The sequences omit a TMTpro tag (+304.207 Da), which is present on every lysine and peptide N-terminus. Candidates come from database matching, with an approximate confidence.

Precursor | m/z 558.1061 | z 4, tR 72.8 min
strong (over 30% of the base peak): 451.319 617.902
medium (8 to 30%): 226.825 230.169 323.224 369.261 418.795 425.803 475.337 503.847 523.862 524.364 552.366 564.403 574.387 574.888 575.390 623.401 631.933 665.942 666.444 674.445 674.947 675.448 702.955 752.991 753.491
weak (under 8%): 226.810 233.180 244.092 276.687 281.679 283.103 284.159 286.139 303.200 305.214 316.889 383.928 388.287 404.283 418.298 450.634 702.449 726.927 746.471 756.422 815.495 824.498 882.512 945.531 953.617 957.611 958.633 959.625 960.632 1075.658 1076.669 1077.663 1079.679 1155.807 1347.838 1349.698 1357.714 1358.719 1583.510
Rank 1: KVIGLDIGSSSIK - 99%
PTMs: only the fixed ones
Calculated mass: 2228.3926 Da
Mass error: +1.2 ppm
Share of listed intensity explained: 49%
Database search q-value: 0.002
Organism: Bdellovibrio bacteriovorus
Neutral mass: 2228.395 Da
Peak assignments:
b6^2+	617.902
y1	451.319
b7^2+ M+2	675.448
b7^2+ M+1	674.947
b7^2+	674.445
y2	564.403
b3^2+	475.337
b4^2+	503.847
b8^2+	702.955
b1^2+	369.261
b2^2+	418.795
intact tag	305.214
b11-H2O^2+	824.498
b9^2+	746.471
internal-GLD	286.139
y6	882.512

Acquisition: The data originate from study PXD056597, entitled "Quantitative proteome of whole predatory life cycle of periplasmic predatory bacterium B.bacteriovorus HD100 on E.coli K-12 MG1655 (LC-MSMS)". Sample species: Bdellovibrio bacteriovorus HD100. Recorded for this sample: strain: HD100 and K-12 MG1655; material: cell pellet; genotype: wild type; medium: Ca/HEPES buffer. The enzyme used for digestion was trypsin. The data come from Orbitrap Fusion Lumos.